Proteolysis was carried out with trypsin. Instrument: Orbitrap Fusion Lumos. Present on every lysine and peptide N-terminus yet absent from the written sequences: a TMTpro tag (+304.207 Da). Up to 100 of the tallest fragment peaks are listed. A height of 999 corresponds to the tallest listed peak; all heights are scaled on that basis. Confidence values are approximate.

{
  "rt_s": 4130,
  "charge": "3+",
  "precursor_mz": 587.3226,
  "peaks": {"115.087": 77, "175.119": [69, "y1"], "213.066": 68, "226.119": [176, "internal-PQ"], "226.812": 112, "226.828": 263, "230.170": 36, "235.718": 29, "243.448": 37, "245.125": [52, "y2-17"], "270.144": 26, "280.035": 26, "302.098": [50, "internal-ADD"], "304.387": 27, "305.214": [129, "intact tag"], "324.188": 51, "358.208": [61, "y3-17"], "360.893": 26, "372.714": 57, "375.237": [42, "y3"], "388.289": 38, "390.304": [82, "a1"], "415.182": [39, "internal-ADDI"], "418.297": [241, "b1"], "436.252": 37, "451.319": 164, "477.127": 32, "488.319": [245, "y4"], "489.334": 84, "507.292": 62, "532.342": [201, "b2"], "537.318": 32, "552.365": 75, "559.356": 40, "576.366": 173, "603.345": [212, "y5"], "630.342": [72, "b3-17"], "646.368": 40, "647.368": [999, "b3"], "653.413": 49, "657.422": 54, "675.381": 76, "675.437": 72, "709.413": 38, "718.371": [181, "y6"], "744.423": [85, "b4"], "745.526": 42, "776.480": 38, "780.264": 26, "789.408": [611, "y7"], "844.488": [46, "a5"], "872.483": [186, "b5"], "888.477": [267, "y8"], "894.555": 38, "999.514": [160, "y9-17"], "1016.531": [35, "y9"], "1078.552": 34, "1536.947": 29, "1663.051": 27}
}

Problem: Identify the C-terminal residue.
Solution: R, arginine.

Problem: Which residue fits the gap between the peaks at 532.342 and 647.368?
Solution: Between the peaks lies a gap of 115.026, matching aspartate (D), for which the residue mass is 115.027.

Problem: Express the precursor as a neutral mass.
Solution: Result 1758.946 Da; calc: (m/z − 1.00728) × 3.

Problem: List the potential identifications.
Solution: INDPQVADDILSR [almost certain, 99%]

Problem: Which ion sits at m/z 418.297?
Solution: m/z 418.297 is identified as b1, representing the first residue (I), charge 1+.